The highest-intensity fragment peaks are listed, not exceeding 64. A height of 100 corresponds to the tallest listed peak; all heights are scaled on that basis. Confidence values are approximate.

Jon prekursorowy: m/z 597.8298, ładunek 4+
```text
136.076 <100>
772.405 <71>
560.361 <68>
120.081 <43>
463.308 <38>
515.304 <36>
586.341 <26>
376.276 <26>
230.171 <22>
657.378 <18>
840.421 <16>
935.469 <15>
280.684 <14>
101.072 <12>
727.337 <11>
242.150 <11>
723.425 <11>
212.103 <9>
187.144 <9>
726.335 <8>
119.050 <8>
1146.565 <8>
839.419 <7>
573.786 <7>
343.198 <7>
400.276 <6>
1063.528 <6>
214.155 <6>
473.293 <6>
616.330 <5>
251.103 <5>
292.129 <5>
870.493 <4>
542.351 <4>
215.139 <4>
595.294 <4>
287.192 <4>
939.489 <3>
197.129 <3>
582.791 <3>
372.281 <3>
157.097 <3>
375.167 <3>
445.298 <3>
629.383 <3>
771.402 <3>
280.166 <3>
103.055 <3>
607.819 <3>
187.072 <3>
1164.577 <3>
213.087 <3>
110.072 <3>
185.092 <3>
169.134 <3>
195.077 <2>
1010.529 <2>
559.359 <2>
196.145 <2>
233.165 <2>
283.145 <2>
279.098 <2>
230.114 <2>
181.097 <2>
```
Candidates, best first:
* [TMT6plex]-GIDAADYQTIQIFYPSK[TMT6plex] [very high]
Mods: a TMT 6/10/11-plex tag on the N-terminus and a TMT 6/10/11-plex tag on K17
Precursor error: +5.1 ppm
Share of listed intensity explained: 84%
Bonds covered: 14 of 16
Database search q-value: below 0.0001
Protein match: Prolyl endopeptidase (Prep, Q9QUR6)
Location: 429-445
Neutral mass: 2387.290 Da
Order not shown by the fragments: I10-I12
Interpreted peaks:
- 101.072: immonium Q
- 120.081: immonium F
- 136.076: immonium Y
- 157.097: PS-CO internal
- 185.092: PS internal
- 187.072: DA internal
- 187.144: TI-CO internal
- 197.129: TI-H2O internal
- 212.103: QT-H2O internal
- 214.155: IQ-CO internal
- 215.139: TI internal
- 230.114: QT internal
- 230.171: intact tag
- 242.150: IQ internal
- 251.103: DY-CO internal
- 279.098: DY internal
- 280.684: y3++
- 287.192: b1
- 292.129: YQ internal
- 343.198: QTI internal
- 372.281: a2
- 376.276: y1
- 400.276: b2
- 445.298: y2-H2O
- 463.308: y2
- 515.304: b3
- 542.351: y3-H2O
- 560.361: y3
- 586.341: b4
- 629.383: a5
- 657.378: b5
- 723.425: y4
- 772.405: b6
- 870.493: y5
- 935.469: b7
- 1063.528: b8
- 1146.565: b9-H2O
- 1164.577: b9

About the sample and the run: The biological material was derived from Mus musculus. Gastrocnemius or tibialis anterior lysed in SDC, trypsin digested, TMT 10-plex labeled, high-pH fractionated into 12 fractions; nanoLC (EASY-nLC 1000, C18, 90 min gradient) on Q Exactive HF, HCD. Recorded for this sample: material: skeletal muscle. The protease here was trypsin. These spectra were measured on Q Exactive HF.